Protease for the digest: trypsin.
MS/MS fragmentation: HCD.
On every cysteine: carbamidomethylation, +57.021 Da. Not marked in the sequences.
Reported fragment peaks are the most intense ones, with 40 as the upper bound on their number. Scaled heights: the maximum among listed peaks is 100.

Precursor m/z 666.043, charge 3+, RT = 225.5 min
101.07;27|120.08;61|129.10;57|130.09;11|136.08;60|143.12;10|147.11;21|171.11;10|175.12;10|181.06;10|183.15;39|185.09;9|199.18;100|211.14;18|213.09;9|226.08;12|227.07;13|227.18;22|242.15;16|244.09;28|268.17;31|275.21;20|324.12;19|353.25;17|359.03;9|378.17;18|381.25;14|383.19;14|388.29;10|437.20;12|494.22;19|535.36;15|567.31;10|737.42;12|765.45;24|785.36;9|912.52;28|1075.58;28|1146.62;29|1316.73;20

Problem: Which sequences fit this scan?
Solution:
1. LLQDPLGLAYFTEFLKK - 99%

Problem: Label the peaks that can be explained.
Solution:
ion	m/z
y_1	147.11
y_2	275.21
y_3	388.29
y_4	535.36
y_6	765.45
y_7	912.52
y_8	1075.58
y_9	1146.62
y_11	1316.73
b_2	227.18
b_5	567.31
b_7	737.42
y_1-H2O	129.10
y_1-NH3	130.09
a_2	199.18
int LG-CO	143.12
int LG	171.11
int PL-CO	183.15
int DP-CO	185.09
int PL	211.14
int DP	213.09
int LQ	242.15
int QD	244.09
int PLG	268.17
int FTE	378.17
int PLGL	381.25
int DPLG	383.19
imm(Q)	101.07
imm(F)	120.08
imm(Y)	136.08